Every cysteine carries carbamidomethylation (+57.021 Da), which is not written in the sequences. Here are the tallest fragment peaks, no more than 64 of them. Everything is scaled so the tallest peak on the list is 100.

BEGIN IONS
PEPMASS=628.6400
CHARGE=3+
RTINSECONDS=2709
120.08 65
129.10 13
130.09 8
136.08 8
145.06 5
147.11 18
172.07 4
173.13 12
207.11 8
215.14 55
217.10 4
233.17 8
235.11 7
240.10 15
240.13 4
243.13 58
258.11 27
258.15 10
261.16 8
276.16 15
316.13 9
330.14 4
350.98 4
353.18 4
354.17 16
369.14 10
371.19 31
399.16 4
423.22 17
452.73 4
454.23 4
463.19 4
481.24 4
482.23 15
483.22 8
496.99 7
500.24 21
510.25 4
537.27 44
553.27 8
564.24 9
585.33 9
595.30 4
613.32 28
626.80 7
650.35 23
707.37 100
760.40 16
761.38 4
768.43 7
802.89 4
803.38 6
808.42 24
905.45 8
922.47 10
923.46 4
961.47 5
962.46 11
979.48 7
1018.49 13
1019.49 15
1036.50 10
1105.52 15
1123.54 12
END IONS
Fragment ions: 147.11 y_1+ +K | 276.16 y_2+ +E | 423.22 y_3+ +F | 537.27 y_4+ +N | 650.35 y_5+ +I | 707.37 y_6+ +G | 808.42 y_7+ +T | 922.47 y_8+ +N | 979.48 y_9+ +G | 1036.50 y_10+ +G | 1123.54 y_11+ +S | 243.13 b_2+ +LE | 371.19 b_3+ +Q | 500.24 b_4+ +E | 613.32 b_5+ +L | 760.40 b_6+ +F | 961.47 b_9+ +SGG | 129.10 y_1-H2O+ | 130.09 y_1-NH3+ | 258.15 y_2-H2O+ | 452.73 y_8-H2O++ | 962.46 y_9-NH3+ | 481.24 y_9-H2O++ | 1018.49 y_10-H2O+ | 1019.49 y_10-NH3+ | 510.25 y_10-NH3++ | 1105.52 y_11-H2O+ | 553.27 y_11-H2O++ | 626.80 y_12-H2O++ | 353.18 b_3-H2O+ | 354.17 b_3-NH3+ | 482.23 b_4-H2O+ | 595.30 b_5-H2O+ | 215.14 a_2+ | 585.33 a_5+ | 145.06 SG internal | 172.07 GN internal | 207.11 FS-CO internal | 217.10 FS-H2O internal | 233.17 LF-CO internal | 235.11 FS internal | 240.10 EQ-H2O internal | 258.11 EQ internal | 261.16 LF internal | 316.13 SGGN internal | 330.14 GGNT internal | 120.08 F immonium
Likeliest peptide: LEQELFSGGNTGINFEK via the M+1 peak
Estimated confidence: 90%
Alternatives: none close
Modified residues: none; Elemental formula: C83H127N21O29; Monoisotopic mass: 1881.9109 Da; Explained intensity: 88%; Precursor neutral mass: 1882.898 Da (M+1 peak)

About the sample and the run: Sample organism: Homo sapiens. Digestion enzyme: trypsin. The peptide ions were fragmented by HCD.